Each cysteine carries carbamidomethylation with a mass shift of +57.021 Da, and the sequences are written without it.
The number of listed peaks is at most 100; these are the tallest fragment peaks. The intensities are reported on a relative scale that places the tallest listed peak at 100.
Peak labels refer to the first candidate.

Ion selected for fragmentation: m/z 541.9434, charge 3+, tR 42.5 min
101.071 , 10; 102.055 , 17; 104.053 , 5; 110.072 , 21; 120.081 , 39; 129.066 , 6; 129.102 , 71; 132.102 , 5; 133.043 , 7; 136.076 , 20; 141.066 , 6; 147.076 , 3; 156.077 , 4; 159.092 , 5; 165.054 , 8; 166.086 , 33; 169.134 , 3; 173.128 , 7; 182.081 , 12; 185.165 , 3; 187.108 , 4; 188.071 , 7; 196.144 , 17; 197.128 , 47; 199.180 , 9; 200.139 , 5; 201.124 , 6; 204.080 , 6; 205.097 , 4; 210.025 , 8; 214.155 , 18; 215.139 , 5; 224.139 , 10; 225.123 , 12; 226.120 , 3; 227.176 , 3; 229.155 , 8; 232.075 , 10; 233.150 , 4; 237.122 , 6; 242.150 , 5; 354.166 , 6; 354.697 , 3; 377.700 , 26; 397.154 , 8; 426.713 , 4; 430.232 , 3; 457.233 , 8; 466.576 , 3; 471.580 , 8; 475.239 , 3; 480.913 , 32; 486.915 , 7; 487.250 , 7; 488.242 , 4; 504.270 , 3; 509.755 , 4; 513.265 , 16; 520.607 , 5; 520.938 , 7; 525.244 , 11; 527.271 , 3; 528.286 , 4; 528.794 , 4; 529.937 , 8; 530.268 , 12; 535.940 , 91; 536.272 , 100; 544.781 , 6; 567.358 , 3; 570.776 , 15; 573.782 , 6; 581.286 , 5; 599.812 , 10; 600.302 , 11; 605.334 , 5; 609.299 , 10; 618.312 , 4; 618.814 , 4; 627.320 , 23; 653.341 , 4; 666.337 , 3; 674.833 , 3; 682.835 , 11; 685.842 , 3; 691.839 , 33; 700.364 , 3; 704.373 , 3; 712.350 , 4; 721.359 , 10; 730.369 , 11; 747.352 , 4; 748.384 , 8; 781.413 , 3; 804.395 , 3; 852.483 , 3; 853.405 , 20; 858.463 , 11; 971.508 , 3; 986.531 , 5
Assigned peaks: 166.086 [y1 +F], 237.122 [y2 +A], 397.154 [y3 +C], 525.244 [y4 +K], 653.341 [y5 +K], 377.700 [y6^2 +T], 513.265 [y8^2 +RD], 570.776 [y9^2 +D], 627.320 [y10^2 +I], 691.839 [y11^2 +E], 748.384 [y12^2 +L], 242.150 [b2 +QL], 618.312 [y10-H2O^2], 618.814 [y10-NH3^2], 682.835 [y11-H2O^2], 224.139 [b2-H2O], 225.123 [b2-NH3], 354.166 [b3-NH3], 581.286 [b5-H2O], 853.405 [b7-NH3], 426.713 [b7-H2O^2], 605.334 [b10-H2O^2], 685.842 [b11-NH3^2], 721.359 [b12-NH3^2], 101.071 [a1], 214.155 [a2], 535.940 [prec-H2O^3], 536.272 [prec-NH3^3], 204.080 [CA-CO internal], 232.075 [CA internal], 102.055 [imm. E], 120.081 [imm. F], 133.043 [imm. C(cam)]
Possible identities:
1) QLEIDRDTKKCAF | confident, 99%
Modifications: only the fixed ones; Formula: C69H114N20O23S; Calculated mass: 1622.8086 Da; Cleavages seen: 11 of 12; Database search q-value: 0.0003; Organism: Homo sapiens; Stretches of unproven order: R6-D7

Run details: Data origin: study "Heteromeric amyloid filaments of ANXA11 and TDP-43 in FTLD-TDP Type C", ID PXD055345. Source species: Homo sapiens. Recorded for this sample: material: prefrontal cortex, sarkosyl-insoluble filament extract; clinical group: FTLD-TDP type C; extract: sarkosyl-insoluble, chymotrypsin digest; fraction: 3. Peptides were produced with chymotrypsin as the protease. The instrument in this experiment was Q Exactive Plus; ions were fragmented by HCD.